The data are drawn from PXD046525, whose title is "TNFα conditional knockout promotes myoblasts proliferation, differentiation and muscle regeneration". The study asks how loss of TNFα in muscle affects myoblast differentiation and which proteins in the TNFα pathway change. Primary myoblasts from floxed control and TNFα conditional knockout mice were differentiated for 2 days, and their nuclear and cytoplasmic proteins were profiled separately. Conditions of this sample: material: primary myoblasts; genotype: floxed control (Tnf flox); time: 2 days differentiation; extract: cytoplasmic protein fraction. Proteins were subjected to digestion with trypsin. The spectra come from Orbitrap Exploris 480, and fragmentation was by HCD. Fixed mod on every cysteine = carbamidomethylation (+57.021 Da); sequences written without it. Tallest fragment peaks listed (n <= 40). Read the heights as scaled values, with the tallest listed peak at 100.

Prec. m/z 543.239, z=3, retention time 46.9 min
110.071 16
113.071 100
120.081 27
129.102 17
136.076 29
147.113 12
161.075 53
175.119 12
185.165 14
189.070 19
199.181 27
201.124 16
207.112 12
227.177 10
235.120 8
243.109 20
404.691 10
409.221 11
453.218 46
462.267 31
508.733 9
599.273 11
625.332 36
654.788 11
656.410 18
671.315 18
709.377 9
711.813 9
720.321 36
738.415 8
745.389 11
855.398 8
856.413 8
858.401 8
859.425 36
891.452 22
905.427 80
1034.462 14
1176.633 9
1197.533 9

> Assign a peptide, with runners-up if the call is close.
GMGGQYEPHFDFSR (confident, 99%)

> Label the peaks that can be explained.
imm. H = 110.071; imm. F = 120.081; imm. Y = 136.076; a2 = 161.075; y1 = 175.119; b2 = 189.070; PH internal = 235.120; GGQ internal = 243.109; y6(2+) = 404.691; y3 = 409.221; y7(2+) = 453.218; y8-H2O(2+) = 508.733; y9(2+) = 599.273; y10-NH3(2+) = 654.788; y5 = 671.315; y12-NH3(2+) = 711.813; y12(2+) = 720.321; y7 = 905.427; y8 = 1034.462; y9 = 1197.533

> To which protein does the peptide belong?
Prolyl 4-hydroxylase subunit alpha-2 (P4ha2, Q60716), residues 424 to 437.

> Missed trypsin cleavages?
None were missed.

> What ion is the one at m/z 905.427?
Identity of m/z 905.427: y7 - the last 7 residues (PHFDFSR), charge 1+.

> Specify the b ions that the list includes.
b2.